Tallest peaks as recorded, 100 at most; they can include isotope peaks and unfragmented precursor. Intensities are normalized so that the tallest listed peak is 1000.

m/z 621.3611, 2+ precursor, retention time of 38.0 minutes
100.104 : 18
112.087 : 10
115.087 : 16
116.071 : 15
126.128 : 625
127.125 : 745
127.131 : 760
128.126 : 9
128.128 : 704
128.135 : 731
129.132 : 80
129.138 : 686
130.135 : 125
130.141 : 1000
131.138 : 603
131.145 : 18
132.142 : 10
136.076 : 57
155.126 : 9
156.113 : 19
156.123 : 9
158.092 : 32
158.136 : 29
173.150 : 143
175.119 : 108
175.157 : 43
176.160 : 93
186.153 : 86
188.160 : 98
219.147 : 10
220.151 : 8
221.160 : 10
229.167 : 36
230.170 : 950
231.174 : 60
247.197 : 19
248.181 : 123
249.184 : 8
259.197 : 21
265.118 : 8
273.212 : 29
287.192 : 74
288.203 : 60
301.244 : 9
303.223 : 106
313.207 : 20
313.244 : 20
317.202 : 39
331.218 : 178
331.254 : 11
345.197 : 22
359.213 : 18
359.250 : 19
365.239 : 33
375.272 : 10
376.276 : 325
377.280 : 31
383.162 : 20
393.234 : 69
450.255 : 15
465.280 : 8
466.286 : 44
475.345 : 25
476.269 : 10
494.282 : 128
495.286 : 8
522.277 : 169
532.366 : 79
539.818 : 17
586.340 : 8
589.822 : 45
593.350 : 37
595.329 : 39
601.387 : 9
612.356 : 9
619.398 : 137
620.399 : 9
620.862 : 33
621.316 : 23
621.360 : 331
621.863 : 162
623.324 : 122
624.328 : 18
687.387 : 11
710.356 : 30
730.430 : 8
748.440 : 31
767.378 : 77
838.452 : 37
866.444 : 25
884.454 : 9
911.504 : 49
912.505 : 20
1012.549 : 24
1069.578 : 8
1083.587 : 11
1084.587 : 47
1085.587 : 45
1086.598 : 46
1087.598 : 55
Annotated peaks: 376.276 is y1; 475.345 is y2; 532.366 is y3; 619.398 is y4; 748.440 is y5; 911.504 is y6; 331.218 is b1; 494.282 is b2; 623.324 is b3; 710.356 is b4; 767.378 is b5; 866.444 is b6; 359.250 is y1-NH3; 601.387 is y4-H2O; 730.430 is y5-H2O; 476.269 is b2-H2O; 303.223 is a1; 466.286 is a2; 595.329 is a3; 838.452 is a6; 612.356 is prec-H2O²⁺; 621.360 is prec²⁺; 136.076 is imm. Y; 230.170 is cleaved tag; 126.128 is reporter; 127.125 is reporter; 127.131 is reporter; 128.126 is reporter; 128.128 is reporter; 128.135 is reporter; 129.132 is reporter; 129.138 is reporter; 130.135 is reporter; 130.141 is reporter; 131.138 is reporter; 131.145 is reporter; 132.142 is reporter M+1; 231.174 is cleaved tag M+1; 377.280 is y1 M+1; 495.286 is b2 M+1; 620.399 is y4 M+1; 621.863 is prec²⁺ M+1; 624.328 is b3 M+1; 912.505 is y6 M+1
Assignment: (tmt)-TYESGVK(tmt)
Match confidence: very strong, 99%
Calculated mass: 1240.7069 Da
Mass error: +0.6 ppm
Intensity explained: 82%
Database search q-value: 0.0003
Stretches of unproven order: none

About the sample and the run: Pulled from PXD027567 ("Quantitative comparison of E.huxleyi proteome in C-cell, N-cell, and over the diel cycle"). The analysed material came from Emiliania huxleyi. Protease: trypsin. Mass spectrometer: Q Exactive HF. Fragmentation method: HCD.